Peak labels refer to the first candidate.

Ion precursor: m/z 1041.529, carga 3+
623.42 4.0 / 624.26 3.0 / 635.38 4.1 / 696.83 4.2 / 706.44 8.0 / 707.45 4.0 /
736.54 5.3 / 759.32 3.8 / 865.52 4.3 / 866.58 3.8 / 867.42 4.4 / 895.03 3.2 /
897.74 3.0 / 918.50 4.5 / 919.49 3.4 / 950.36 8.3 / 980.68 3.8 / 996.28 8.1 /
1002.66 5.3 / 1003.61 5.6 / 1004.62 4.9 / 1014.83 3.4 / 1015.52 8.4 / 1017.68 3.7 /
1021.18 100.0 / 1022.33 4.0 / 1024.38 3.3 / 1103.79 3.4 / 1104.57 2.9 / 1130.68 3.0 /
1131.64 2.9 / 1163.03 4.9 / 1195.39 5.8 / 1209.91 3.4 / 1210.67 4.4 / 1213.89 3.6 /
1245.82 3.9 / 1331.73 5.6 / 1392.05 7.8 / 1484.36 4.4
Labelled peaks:
* 623.42 = y3
* 635.38 = b3
* 706.44 = b4
* 707.45 = b4 iso1
* 736.54 = y4
* 865.52 = y5
* 918.50 = b6
* 1002.66 = y6
* 1017.68 = b7
* 1130.68 = y7
Suggested sequence: (tmt)-IYEAPDVM(ox)NLSQWSLQHEISC(cam)K(tmt) - almost certain, 99%
Mods: a TMT 6/10/11-plex tag on the N-terminus, oxidation on M8, carbamidomethylation on C21 and a TMT 6/10/11-plex tag on K22
Calculated monoisotopic mass: 3121.5618 Da
Explained intensity: 17%
Bond coverage: 9 of 21
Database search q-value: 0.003
Protein: Nucleoporin SEH1 (SEH1L, Q96EE3)
Neutral mass: 3121.565 Da
Order not shown by the fragments: I1-E3, P5-D6, M8-L15, S20-K22

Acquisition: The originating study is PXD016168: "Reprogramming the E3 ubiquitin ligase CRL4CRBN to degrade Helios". The biological material was derived from Homo sapiens. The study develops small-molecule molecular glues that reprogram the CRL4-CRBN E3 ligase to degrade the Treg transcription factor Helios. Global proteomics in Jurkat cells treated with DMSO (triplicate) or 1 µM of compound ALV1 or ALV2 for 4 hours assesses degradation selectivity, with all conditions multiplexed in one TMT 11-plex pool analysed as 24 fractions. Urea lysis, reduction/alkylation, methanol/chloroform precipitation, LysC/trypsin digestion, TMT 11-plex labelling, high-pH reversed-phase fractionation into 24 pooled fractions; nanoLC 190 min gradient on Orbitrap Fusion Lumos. Recorded for this sample: run type: fraction series; strain: Jurkat; material: cells; health: T-cell acute lymphoblastic leukemia cell line; time: 4 hours; tmt channels: vehicle (DMSO) x3, ALV1 1 µM, ALV2 1 µM; fraction: 21. The enzyme used for digestion was trypsin. Peptides were fragmented with CID and the spectra were recorded on Orbitrap Fusion Lumos. Fragments were measured at unit resolution, so match them within 0.5 m/z.